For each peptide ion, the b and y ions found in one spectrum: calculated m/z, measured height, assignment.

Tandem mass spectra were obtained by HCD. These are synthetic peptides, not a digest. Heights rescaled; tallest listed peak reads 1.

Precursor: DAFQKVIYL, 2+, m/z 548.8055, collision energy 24
#1 (132.10 0.34) y1
#2 (187.07 0.13) b2
#3 (295.17 1.00) y2
#4 (295.65 0.01) b5^2+
#5 (334.14 0.10) b3
#6 (345.18 0.02) b6^2+
#7 (382.24 0.01) y6^2+
#8 (401.73 0.05) b7^2+
#9 (408.25 0.05) y3
#10 (455.77 0.37) y7^2+
#11 (462.20 0.07) b4
#12 (483.26 0.08) b8^2+
#13 (491.29 0.01) y8^2+
#14 (507.32 0.01) y4
#15 (590.29 0.05) b5
#16 (635.41 0.13) y5
#17 (689.36 0.29) b6
#18 (763.47 0.16) y6
#19 (802.45 0.86) b7
#20 (910.54 0.10) y7
#21 (965.51 0.29) b8

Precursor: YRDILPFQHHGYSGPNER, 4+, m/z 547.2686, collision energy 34
#1 (175.12 0.16) y1
#2 (218.10 0.03) b3^2+
#3 (258.13 0.09) y4^2+
#4 (274.64 0.02) b4^2+
#5 (286.64 0.04) y5^2+
#6 (304.16 0.03) y2
#7 (320.17 0.02) b2
#8 (330.16 0.02) y6^2+
#9 (379.71 0.04) b6^2+
#10 (418.20 0.10) y3
#11 (435.20 0.45) b3
#12 (508.73 0.14) y9^2+
#13 (509.24 0.21) y13^3+
#14 (515.26 0.17) y4
#15 (548.28 1.00) b4
#16 (572.28 0.17) y5
#17 (577.26 0.18) y10^2+
#18 (585.81 0.02) b9^2+
#19 (641.29 0.08) y11^2+
#20 (654.34 0.05) b10^2+
#21 (659.31 0.23) y6
#22 (661.37 0.56) b5
#23 (682.85 0.08) b11^2+
#24 (714.82 0.24) y12^2+
#25 (763.35 0.82) y13^2+
#26 (822.37 0.08) y7
#27 (836.40 0.02) b14^2+
#28 (879.40 0.37) y8
#29 (905.49 0.02) b7
#30 (1016.45 0.24) y9
#31 (1033.55 0.02) b8
#32 (1153.51 0.07) y10
#33 (1170.61 0.04) b9

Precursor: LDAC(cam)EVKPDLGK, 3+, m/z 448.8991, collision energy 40
#1 (147.11 0.57) y1
#2 (159.11 0.07) y3^2+
#3 (204.13 0.73) y2
#4 (229.12 0.29) b2
#5 (317.22 0.57) y3
#6 (432.25 0.11) y4
#7 (523.27 0.16) y9^2+
#8 (529.30 1.00) y5
#9 (558.79 0.09) y10^2+
#10 (657.39 0.28) y6
#11 (756.46 0.13) y7
#12 (885.50 0.14) y8